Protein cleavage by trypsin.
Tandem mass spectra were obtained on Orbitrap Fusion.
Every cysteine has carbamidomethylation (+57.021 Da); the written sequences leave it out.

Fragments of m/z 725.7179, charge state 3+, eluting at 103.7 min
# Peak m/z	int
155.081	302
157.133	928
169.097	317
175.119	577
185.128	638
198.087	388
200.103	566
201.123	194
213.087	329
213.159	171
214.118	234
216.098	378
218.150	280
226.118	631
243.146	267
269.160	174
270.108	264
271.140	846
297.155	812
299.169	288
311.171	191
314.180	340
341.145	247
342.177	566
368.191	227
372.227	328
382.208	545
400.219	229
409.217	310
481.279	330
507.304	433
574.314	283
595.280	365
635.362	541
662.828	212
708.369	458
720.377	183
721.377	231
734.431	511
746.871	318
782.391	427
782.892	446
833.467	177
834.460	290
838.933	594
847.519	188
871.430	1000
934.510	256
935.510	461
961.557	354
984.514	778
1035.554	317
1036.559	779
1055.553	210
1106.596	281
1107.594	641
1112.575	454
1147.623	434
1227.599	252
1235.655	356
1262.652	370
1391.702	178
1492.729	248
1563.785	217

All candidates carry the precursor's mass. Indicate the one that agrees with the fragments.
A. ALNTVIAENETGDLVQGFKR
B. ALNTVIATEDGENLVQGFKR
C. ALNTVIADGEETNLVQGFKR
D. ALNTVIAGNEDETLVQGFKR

Candidate B: ALNTVIATEDGENLVQGFKR. Per candidate, the matched b and y ions number 14 for A, 19 for B, 16 for C and 14 for D.

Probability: 0.99
Assigned peaks: y1 (175.12) | y4 (507.30) | y5 (635.36) | y6 (734.43) | y7 (847.52) | y8 (961.56) | y8^2+ (481.28) | y10 (1147.62) | y10^2+ (574.31) | y11 (1262.65) | y12 (1391.70) | y13 (1492.73) | y13^2+ (746.87) | y14 (1563.79) | y14^2+ (782.39) | y15^2+ (838.93) | b2 (185.13) | b3 (299.17) | b4 (400.22) | b4-H2O (382.21) | a2 (157.13) | y14^2+ iso1 (782.89)